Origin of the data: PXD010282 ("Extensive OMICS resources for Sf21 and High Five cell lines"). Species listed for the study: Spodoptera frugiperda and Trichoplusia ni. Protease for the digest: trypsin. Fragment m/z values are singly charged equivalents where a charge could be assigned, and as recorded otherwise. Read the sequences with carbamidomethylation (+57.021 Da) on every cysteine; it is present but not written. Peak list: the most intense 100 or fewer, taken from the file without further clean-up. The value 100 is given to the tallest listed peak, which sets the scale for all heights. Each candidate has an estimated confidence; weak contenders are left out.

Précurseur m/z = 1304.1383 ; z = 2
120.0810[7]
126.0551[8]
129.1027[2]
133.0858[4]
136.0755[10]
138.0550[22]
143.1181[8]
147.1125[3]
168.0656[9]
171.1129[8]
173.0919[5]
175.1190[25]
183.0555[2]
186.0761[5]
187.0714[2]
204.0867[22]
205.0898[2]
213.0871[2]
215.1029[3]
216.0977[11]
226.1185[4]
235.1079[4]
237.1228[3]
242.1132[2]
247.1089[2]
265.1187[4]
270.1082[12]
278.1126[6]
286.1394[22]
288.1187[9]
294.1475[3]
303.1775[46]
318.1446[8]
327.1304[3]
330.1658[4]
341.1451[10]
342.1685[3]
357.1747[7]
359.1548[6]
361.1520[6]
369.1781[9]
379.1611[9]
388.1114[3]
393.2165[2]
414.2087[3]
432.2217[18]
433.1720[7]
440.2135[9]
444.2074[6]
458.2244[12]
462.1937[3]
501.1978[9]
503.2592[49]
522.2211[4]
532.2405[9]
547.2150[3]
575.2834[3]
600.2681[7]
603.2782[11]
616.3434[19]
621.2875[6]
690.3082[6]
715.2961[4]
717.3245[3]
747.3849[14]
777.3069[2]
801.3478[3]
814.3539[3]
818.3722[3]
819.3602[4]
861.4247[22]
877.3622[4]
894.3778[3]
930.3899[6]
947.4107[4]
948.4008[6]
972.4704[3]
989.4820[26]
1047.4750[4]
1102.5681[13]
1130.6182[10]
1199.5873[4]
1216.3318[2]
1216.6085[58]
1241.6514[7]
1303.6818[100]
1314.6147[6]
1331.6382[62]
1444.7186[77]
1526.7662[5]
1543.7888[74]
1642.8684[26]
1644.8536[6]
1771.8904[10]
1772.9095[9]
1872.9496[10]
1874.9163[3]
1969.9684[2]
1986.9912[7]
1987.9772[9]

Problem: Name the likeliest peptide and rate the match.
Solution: AVDATYNTEVVIDNLQNMIAEQR
Conf.: 99%

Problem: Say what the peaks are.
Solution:
| m/z | ion |
|---|---|
| 175.1190 | y1 |
| 303.1775 | y2 |
| 432.2217 | y3 |
| 503.2592 | y4 |
| 616.3434 | y5 |
| 747.3849 | y6 |
| 861.4247 | y7 |
| 989.4820 | y8 |
| 1102.5681 | y9 |
| 1216.6085 | y10 |
| 1331.6382 | y11 |
| 1444.7186 | y12 |
| 1543.7888 | y13 |
| 1642.8684 | y14 |
| 1771.8904 | y15 |
| 1872.9496 | y16 |
| 1986.9912 | y17 |
| 171.1129 | b2 |
| 286.1394 | b3 |
| 357.1747 | b4 |
| 458.2244 | b5 |
| 621.2875 | b6 |
| 414.2087 | y3-H2O |
| 1199.5873 | y10-NH3 |
| 1314.6147 | y11-NH3 |
| 1526.7662 | y13-NH3 |
| 1969.9684 | y17-NH3 |
| 440.2135 | b5-H2O |
| 603.2782 | b6-H2O |
| 717.3245 | b7-H2O |
| 818.3722 | b8-H2O |
| 947.4107 | b9-H2O |
| 948.4008 | b9-NH3 |
| 143.1181 | a2 |
| 173.0919 | int. AT |
| 187.0714 | int. DA |
| 215.1029 | int. VD |
| 216.0977 | int. NT |
| 237.1228 | int. TY-CO |
| 247.1089 | int. TY-H2O |
| 265.1187 | int. TY |
| 270.1082 | int. DAT-H2O |
| 278.1126 | int. YN |
| 288.1187 | int. DAT |
| 330.1658 | int. TEV |
| 361.1520 | int. TYN-H2O |
| 379.1611 | int. TYN |
| 444.2074 | int. NTEV |
| 136.0755 | imm. Y |

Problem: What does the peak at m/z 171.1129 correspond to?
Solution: For m/z 171.1129, the assignment is b2: the first 2 residues (AV), charge 1+.

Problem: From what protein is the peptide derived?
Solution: SFRICE_002207 (LOC118272693, A0A2H1W863, Spodoptera frugiperda), residues 149 to 171.

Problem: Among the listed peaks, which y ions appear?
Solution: y1, y2, y3, y4, y5, y6, y7, y8, y9, y10, y11, y12, y13, y14, y15, y16 and y17.